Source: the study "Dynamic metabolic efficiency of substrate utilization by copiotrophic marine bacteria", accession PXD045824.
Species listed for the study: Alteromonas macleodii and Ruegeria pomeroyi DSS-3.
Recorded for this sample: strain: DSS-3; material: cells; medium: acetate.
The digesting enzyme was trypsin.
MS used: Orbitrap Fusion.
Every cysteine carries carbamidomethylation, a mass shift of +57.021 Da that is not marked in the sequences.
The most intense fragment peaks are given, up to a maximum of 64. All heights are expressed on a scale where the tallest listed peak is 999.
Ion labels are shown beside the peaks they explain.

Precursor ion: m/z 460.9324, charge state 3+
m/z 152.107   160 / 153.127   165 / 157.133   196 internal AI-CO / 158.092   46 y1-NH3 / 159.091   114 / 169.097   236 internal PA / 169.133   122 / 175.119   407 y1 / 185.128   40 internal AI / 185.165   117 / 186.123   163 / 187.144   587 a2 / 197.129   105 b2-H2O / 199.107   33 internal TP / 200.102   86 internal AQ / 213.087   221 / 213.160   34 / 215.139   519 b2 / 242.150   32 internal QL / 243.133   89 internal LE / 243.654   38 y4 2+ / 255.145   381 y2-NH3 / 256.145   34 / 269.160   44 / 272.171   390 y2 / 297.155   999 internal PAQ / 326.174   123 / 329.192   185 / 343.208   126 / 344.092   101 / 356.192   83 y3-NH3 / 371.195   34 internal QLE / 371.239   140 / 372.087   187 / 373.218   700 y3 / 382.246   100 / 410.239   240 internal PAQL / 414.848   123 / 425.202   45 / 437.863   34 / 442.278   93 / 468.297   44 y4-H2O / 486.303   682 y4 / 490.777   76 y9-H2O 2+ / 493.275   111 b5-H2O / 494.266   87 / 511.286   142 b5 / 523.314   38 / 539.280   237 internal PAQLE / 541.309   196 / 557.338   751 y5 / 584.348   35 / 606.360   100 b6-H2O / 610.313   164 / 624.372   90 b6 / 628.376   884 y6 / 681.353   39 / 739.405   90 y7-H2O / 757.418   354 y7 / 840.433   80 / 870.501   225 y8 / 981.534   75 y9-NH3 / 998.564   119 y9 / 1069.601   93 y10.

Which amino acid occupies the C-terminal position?
Arginine, R.

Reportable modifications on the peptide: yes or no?
Nope.

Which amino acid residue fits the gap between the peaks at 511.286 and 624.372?
For a gap of 113.086, the match is leucine or isoleucine (L/I), with residue mass 113.084.

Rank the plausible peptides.
LTPAQLEAAITPR (very high)

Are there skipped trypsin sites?
Missed cleavages: none.

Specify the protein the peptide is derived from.
Aminotransferase (aspC-2, Q5LTZ6, Ruegeria pomeroyi), residues 152 to 164.

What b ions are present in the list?
b2, b5 and b6.